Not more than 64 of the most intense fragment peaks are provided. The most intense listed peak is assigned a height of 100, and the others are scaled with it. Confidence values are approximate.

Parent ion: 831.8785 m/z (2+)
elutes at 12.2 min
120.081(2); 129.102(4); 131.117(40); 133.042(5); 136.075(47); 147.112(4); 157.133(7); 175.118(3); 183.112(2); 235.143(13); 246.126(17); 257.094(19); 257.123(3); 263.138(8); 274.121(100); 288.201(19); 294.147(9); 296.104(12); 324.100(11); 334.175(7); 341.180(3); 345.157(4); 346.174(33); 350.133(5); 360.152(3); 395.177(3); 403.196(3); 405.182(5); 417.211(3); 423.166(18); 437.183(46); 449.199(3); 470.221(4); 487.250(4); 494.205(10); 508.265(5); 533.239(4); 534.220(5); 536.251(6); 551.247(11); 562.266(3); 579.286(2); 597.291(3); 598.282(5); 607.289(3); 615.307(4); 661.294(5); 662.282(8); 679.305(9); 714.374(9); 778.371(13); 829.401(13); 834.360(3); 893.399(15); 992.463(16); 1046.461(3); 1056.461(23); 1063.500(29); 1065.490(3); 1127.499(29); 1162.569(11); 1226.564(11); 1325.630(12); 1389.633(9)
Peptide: LC(+57.02)YVAYDVQQEM(+15.99)K [very strong, 99%]
Mods: carbamidomethylation on C2 and oxidation on M12; Calculated monoisotopic mass: 1661.7429 Da; Precursor error: -0.3 ppm; Share of listed intensity explained: 77%; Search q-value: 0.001; Protein match: Actin-related protein 2 (arpB, O96621); Protein positions: 218-230; Residues whose order the peaks leave open: L1-C2, Q10-E11
What each peak is: 147.11 y(1)+, 294.15 y(2)+, 551.25 y(4)+, 679.31 y(5)+, 778.37 y(6)+, 893.40 y(7)+, 1056.46 y(8)+, 1127.50 y(9)+, 1226.56 y(10)+, 1389.63 y(11)+, 274.12 b(2)+, 437.18 b(3)+, 536.25 b(4)+, 607.29 b(5)+, 129.10 y(1)-H2O+, 405.18 y(3)-H2O+, 487.25 y(4)-CH4SO+, 533.24 y(4)-H2O+, 534.22 y(4)-NH3+, 615.31 y(5)-CH4SO+, 661.29 y(5)-H2O+, 662.28 y(5)-NH3+, 714.37 y(6)-CH4SO+, 829.40 y(7)-CH4SO+, 992.46 y(8)-CH4SO+, 1063.50 y(9)-CH4SO+, 1162.57 y(10)-CH4SO+, 1325.63 y(11)-CH4SO+, 246.13 a(2)+, 235.14 int YV-CO, 257.12 int QQ, 263.14 int YV, 296.10 int C(+57.02)Y-CO, 324.10 int C(+57.02)Y, 334.18 int YVA, 350.13 int AYD, 423.17 int C(+57.02)YV, 449.20 int VAYD, 494.21 int C(+57.02)YVA, 133.04 immonium C(cam), 136.08 immonium Y

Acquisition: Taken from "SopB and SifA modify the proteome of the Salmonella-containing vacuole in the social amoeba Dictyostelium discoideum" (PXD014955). The study's record names Dictyostelium discoideum and Salmonella enterica subsp. enterica serovar Typhimurium str. 14028S. Recorded for this sample: fraction: gel slice 6. Cleaved with trypsin. How were the spectra acquired? On Q Exactive, using HCD.